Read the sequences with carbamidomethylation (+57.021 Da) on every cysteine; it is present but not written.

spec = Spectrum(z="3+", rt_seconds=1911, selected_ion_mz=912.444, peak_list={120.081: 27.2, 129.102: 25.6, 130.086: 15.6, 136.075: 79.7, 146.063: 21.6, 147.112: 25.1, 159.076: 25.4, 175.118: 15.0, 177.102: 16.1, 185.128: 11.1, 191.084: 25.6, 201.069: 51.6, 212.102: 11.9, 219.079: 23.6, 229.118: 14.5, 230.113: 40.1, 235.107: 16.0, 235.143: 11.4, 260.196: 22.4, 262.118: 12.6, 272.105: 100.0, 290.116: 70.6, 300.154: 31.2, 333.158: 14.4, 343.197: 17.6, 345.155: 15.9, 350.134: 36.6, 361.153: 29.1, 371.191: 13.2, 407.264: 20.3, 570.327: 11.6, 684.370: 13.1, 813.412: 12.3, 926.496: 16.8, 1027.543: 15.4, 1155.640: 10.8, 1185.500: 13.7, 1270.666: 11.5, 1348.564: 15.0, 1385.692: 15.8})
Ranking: {"MSAALDAYVTNNVDDKTLENYFIK": "secure, 99%"}
PTMs: none; Elemental formula: C121H187N29O41S; Monoisotopic mass: 2734.3160 Da; Explained intensity: 89%; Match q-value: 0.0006; Order not shown by the fragments: M1-S2, L5-V13
What each peak is: 120.081 immonium F; 129.102 y1-18; 130.086 y1-17; 136.075 immonium Y; 147.112 y1; 159.076 SA internal; 185.128 AL internal; 191.084 a2; 201.069 b2-18; 212.102 SAA-18 internal; 219.079 b2; 229.118 LD internal; 230.113 SAA internal; 235.107 AY internal; 260.196 y2; 262.118 a3; 272.105 b3-18; 290.116 b3; 300.154 ALD internal; 333.158 a4; 343.197 SAAL internal; 350.134 DAY internal; 361.153 b4; 371.191 AALD internal; 407.264 y3; 570.327 y4; 684.370 y5; 813.412 y6; 926.496 y7; 1027.543 y8; 1155.640 y9; 1270.666 y10; 1385.692 y11

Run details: The study's record names Candidatus Kuenenia stuttgartensis and Candidatus Brocadia sapporoensis. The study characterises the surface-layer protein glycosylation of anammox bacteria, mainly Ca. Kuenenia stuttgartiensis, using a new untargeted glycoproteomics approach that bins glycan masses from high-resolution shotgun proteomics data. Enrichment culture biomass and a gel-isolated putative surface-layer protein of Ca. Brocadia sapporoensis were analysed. The sample: material: enrichment culture biomass. The proteins underwent trypsin digestion. Fragment spectra were generated by HCD and measured on Q Exactive.